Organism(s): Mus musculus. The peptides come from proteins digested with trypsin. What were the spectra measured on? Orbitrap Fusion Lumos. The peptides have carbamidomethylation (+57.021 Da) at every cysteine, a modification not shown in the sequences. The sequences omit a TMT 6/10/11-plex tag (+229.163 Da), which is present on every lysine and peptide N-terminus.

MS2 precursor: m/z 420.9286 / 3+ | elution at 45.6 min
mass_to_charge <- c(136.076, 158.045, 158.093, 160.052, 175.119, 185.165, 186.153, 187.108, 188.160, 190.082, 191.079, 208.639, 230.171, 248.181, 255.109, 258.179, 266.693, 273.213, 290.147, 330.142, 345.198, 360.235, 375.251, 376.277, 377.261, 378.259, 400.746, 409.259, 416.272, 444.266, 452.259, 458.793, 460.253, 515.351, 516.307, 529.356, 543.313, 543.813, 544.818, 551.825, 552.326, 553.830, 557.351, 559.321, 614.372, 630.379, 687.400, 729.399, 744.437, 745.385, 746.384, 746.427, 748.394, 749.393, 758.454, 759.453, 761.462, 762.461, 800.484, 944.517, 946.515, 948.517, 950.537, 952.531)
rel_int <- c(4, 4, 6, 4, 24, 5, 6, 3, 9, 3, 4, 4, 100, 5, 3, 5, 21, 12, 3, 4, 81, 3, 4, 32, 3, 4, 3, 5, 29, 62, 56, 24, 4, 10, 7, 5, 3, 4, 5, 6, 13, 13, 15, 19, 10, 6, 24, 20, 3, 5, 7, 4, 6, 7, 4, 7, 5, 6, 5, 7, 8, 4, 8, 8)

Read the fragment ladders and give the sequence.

The precursor at m/z 420.9286, charge 3+, has a neutral mass of 1259.764 Da.

From the N-terminus, the b series, with one proton (1.007) as its origin:
b1 345.198: +344.191 = D with the terminal +229.16
b2 444.266: +99.068 = V
b3 557.351: +113.085 = L/I
b4 614.372: +57.021 = G
b5 729.399: +115.027 = D
Last b -> MH+ - H2O (whole peptide): 513.36 = a gap (could be K(+229.16) + R, in either order)

Putting the steps together: DVLGD(513.36 Da). This is not a full sequence. L stands for leucine or isoleucine, which have the same mass.

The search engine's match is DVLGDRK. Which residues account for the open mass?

RK[TMT6plex] weighs 513.359, for the gap of 513.36.
Its calculated mass is 1259.760 Da, and the precursor gives 1259.764.

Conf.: 0.99
Peaks accounted for:
230.171 intact tag
258.179 y2-NH3^2+
266.693 y2^2+
345.198 b1
376.277 y1
400.746 y5-NH3^2+
409.259 y5^2+
416.272 a2
444.266 b2
458.793 y6^2+
515.351 y2-NH3
529.356 a3
557.351 b3
614.372 b4
630.379 y3-NH3
687.400 y4-NH3
729.399 b5
800.484 y5-NH3